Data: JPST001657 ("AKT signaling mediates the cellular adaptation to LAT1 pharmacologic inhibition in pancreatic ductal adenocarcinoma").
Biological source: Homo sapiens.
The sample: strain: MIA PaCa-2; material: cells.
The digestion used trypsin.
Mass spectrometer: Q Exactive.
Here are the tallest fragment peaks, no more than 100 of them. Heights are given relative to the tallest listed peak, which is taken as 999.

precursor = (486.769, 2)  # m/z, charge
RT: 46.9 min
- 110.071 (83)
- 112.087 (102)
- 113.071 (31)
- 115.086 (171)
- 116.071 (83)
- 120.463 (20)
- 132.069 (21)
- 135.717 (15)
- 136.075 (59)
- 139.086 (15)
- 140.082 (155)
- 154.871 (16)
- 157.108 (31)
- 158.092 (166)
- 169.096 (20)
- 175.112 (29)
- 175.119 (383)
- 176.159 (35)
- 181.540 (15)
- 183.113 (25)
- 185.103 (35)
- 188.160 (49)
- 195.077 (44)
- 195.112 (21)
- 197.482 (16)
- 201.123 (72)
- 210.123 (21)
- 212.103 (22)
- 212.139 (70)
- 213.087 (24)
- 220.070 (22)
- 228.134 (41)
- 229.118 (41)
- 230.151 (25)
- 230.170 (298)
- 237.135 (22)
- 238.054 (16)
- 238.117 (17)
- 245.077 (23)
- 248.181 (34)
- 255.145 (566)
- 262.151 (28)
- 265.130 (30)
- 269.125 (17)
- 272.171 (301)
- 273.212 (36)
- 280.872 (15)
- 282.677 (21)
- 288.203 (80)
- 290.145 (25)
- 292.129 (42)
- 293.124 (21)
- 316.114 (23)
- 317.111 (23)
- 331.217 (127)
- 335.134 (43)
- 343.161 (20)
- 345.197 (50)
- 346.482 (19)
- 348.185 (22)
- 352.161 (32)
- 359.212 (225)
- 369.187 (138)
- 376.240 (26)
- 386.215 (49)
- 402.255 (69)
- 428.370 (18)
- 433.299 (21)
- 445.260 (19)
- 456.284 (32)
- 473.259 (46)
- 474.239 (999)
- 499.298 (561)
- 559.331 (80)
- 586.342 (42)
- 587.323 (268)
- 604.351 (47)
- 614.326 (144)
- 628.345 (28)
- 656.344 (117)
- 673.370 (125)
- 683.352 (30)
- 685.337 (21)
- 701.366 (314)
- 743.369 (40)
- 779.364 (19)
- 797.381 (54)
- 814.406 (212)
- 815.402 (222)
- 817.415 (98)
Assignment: (tmt)-DEAGVPR, possible, 60% or something else, possible, 40%
Observed mass: 971.523 Da
Annotated peaks:
ion	m/z
y1	175.119
y2	272.171
y5	499.298
y6	628.345
b1	345.197
b2	474.239
b5	701.366
y1-H2O	157.108
y1-NH3	158.092
y2-NH3	255.145
b5-H2O	683.352
a5	673.370
int. AGV	228.134
imm. R-NH3	112.087
tag ion	230.170